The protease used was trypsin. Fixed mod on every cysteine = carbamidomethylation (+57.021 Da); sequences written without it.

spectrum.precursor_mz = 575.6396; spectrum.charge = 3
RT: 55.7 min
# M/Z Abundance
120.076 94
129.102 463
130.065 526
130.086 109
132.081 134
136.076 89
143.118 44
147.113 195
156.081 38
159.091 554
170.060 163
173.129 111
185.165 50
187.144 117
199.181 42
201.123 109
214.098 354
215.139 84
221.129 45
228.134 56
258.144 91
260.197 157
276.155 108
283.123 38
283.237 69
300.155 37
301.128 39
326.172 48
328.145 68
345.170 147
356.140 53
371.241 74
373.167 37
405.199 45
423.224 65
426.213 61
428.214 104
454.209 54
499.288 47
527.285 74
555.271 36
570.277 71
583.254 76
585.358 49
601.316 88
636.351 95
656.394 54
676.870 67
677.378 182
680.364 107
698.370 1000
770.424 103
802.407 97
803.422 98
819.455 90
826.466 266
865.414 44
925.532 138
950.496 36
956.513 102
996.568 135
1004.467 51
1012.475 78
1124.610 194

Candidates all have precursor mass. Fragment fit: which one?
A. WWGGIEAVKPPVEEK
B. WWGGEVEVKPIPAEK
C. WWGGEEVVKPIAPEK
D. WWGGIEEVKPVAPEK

A. Series b and y, matched ions: 10 for A, 4 for B, 4 for C and 5 for D.

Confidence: 99%
Identified fragments: 698.370 -> y6; 159.091 -> imm(W); 129.102 -> y1-H2O; 826.466 -> y7; 147.113 -> y1; 345.170 -> a2; 925.532 -> y8; 996.568 -> y9; 130.086 -> y1-NH3; 276.155 -> y2; 680.364 -> y6-H2O; 258.144 -> y2-H2O; 601.316 -> y5; 676.870 -> y13²⁺; 423.224 -> internal PPVE; 228.134 -> internal GGI; 326.172 -> internal PVE; 405.199 -> y3; 301.128 -> internal WGG; 373.167 -> b2; 300.155 -> internal GIE